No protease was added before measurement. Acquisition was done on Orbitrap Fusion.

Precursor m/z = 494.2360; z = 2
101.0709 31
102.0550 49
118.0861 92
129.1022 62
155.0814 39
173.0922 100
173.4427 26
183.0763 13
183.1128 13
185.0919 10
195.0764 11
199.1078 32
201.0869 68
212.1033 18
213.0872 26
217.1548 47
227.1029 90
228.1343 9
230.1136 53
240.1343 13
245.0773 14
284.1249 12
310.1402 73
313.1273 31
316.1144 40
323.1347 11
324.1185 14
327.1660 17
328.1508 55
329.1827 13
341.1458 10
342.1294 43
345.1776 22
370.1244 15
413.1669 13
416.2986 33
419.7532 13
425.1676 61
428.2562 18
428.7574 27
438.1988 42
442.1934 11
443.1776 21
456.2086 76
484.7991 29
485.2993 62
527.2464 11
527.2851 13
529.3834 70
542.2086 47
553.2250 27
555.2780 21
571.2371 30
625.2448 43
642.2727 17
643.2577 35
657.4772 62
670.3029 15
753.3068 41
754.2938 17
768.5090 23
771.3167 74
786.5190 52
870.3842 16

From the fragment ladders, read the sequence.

The neutral mass is 986.457 Da for the 2+ precursor at m/z 494.2360.

The b series goes from the N-terminus, and its starting value is a proton (1.007):
b2 201.0869: +200.0796 = a gap, perhaps A + E, or C + P
b3 316.1144: +115.0275 = D
b4 413.1669: +97.0525 = P
b5 542.2086: +129.0417 = E
b6 643.2577: +101.0491 = T
b7 771.3167: +128.0590 = Q
b8 870.3842: +99.0675 = V
The gap from the last b ion to the whole peptide (MH+, less water) is 99.07, which corresponds to V

These steps get as far as {200.0796}DPETQVV, leaving the gaps open.

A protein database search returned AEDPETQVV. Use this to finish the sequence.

200.0796: AE, 200.080 by calculation
Whole peptide: calculated 986.456 Da, measured 986.457.

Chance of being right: 99%
Peaks accounted for: Imm-Q (101.0709), Imm-E (102.0550), y1 (118.0861), a2 (173.0922), b2-H2O (183.0763), b2 (201.0869), y2 (217.1548), int. PET-H2O (310.1402), b3 (316.1144), int. EDP-H2O (324.1185), int. PET (328.1508), int. TQV (329.1827), int. EDP (342.1294), b4 (413.1669), int. DPET (443.1776), int. PETQ (456.2086), b5 (542.2086), int. PETQV (555.2780), b6-H2O (625.2448), b6 (643.2577), b7-H2O (753.3068), b7-NH3 (754.2938), b7 (771.3167), b8 (870.3842)